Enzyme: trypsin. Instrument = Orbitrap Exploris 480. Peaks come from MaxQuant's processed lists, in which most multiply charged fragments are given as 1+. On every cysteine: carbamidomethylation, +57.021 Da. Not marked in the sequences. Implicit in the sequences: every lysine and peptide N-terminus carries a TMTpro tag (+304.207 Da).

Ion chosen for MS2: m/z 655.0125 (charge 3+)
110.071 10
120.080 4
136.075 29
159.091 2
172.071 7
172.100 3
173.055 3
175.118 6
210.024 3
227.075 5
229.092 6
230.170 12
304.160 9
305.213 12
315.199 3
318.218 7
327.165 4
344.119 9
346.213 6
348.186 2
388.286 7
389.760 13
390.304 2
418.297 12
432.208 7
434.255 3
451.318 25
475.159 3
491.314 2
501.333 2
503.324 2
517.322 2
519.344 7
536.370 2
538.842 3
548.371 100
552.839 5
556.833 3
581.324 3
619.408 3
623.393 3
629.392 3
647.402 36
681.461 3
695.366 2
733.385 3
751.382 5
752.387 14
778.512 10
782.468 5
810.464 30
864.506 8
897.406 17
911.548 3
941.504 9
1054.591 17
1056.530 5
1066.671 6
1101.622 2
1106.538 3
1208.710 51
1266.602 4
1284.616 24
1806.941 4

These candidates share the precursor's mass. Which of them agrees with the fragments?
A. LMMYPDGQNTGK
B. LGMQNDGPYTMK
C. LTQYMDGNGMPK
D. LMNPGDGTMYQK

Select C (LTQYMDGNGMPK).

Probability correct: 0.99
Annotated peaks:
Imm-Y	136.08
int(GN)	172.07
int(DG)	173.06
int(GNG)	229.09
intact tag	305.21
int(DGNG)	344.12
a1	390.30
b1	418.30
y1	451.32
b2-H2O	501.33
b2	519.34
y2	548.37
a3	619.41
b3-H2O	629.39
b3	647.40
a4	782.47
b4	810.46
b5	941.50
b6	1056.53
b9-H2O	1266.60
b9	1284.62